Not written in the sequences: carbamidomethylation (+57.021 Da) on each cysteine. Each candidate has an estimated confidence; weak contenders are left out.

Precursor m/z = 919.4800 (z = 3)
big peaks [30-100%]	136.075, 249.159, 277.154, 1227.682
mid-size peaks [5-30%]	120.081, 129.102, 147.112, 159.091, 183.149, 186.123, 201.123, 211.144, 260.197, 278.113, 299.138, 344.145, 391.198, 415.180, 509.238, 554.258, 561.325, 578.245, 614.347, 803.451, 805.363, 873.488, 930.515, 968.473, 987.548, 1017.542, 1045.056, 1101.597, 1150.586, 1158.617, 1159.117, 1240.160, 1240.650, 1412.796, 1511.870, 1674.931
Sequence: LYYNLDDIAYVGKPLVDIETEALK picked at isotope +1
Probability: 0.70
Runners-up: LYYN[Deamidated]LDDIAYVGKPLVDIETEALK 0.20
Protein's organism: Homo sapiens
Observed mass: 2755.418 Da (M+1 peak)
Peak identities under the best match: imm Y at 136.075, a2 at 249.159, y11 at 1227.682, b2 at 277.154, y13 at 1412.796, y1-H2O at 129.102, y21^2 13C at 1159.117, int. YN at 278.113, y19^2 at 1045.056, int. GK at 186.123, y22^2 at 1240.160, y7 at 803.451, y14 at 1511.870, int. PL at 211.144, y16^2 at 873.488, y21^2 at 1158.617, int. LDD at 344.145, y20^2 at 1101.597, int. PL-CO at 183.149, int. DDIA at 415.180, y18^2 at 987.548, y1 at 147.112, y5 at 561.325, b4 at 554.258, y9 at 1017.542, y2 at 260.197, int. YNL at 391.198, y15 at 1674.931, y11^2 at 614.347

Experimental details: This sample is of Homo sapiens origin. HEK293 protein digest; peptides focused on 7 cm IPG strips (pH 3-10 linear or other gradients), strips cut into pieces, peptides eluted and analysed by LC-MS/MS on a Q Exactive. Conditions of this sample: run type: fraction series; strain: HEK293; material: cells; dose: 250 µg peptide; fraction: 02. Protease used: trypsin. Fragmentation type: HCD.